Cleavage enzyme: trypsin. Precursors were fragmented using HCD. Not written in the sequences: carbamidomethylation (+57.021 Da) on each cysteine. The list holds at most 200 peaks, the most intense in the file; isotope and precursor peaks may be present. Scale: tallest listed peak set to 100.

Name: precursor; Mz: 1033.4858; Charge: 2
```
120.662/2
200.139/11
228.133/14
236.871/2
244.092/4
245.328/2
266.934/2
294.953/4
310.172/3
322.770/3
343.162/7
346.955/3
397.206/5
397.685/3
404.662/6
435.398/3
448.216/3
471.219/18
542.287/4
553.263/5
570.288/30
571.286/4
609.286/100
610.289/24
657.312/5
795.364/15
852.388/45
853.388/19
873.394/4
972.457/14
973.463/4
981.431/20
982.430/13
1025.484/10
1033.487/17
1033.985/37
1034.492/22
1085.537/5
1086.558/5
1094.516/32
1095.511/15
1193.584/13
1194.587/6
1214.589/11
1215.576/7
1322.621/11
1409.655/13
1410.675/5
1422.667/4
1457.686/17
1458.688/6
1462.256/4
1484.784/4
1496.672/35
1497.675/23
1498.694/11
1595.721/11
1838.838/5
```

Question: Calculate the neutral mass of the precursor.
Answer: 2064.957 Da, where the mass equals 2 times (m/z − 1.00728).

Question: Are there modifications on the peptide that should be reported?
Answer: No reportable modification.

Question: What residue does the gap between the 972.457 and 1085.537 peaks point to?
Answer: A gap of 113.080 fits leucine or isoleucine (L/I), residue mass 113.084.

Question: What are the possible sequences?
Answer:
  NIDQVSSEVLEGWPDSYK (0.99)

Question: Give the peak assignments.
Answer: 200.139 -> a2, 228.133 -> b2, 244.092 -> internal-DQ, 310.172 -> y2, 343.162 -> b3, 397.206 -> y3, 471.219 -> b4, 553.263 -> b5-NH3, 570.288 -> b5, 571.286 -> b5 iso1, 609.286 -> y5, 610.289 -> y5 iso1, 657.312 -> b6, 795.364 -> y6, 852.388 -> y7, 853.388 -> y7 iso1, 873.394 -> b8, 972.457 -> b9, 973.463 -> b9 iso1, 981.431 -> y8, 982.430 -> y8 iso1, 1033.487 -> p^2, 1033.985 -> p^2 iso1, 1034.492 -> p^2 iso2, 1085.537 -> b10, 1094.516 -> y9, 1095.511 -> y9 iso1, 1193.584 -> y10, 1194.587 -> y10 iso1, 1214.589 -> b11, 1322.621 -> y11, 1409.655 -> y12, 1457.686 -> b13, 1458.688 -> b13 iso1, 1496.672 -> y13, 1497.675 -> y13 iso1, 1838.838 -> y16

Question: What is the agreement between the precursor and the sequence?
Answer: Calc. m/z 1033.4893, error -3.4 ppm.